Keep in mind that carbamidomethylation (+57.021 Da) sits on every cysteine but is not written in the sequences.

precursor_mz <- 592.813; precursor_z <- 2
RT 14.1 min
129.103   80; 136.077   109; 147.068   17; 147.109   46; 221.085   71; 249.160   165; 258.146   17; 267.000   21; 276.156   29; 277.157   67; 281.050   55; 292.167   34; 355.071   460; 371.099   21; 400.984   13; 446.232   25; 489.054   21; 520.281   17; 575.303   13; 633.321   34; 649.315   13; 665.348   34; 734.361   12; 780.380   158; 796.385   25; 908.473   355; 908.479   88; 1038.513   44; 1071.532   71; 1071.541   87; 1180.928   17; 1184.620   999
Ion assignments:
y1-H2O+	129.103
imm(Y)	136.077
a2+	249.160
y2-H2O+	258.146
y2+	276.156
b2+	277.157
b7-H2O++	446.232
b4+	520.281
b5+	649.315
y5+	665.348
y6+	780.380
b6+	796.385
y7+	908.473
b8+	1038.513
y8+	1071.532
parent+	1184.620
Possible identities:
  LYKDEFLEK	near certain
Mods: none; Elemental formula: C56H85N11O17; Calculated mass: 1183.6125 Da; Backbone bonds with an ion: 8 of 8; Residues the ladder does not order: none

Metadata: The sample: organism: Schwanniomyces etchellsii; strain: CECT 11406; material: yeast cells. Proteins were digested with trypsin. Data were collected on TripleTOF 6600+.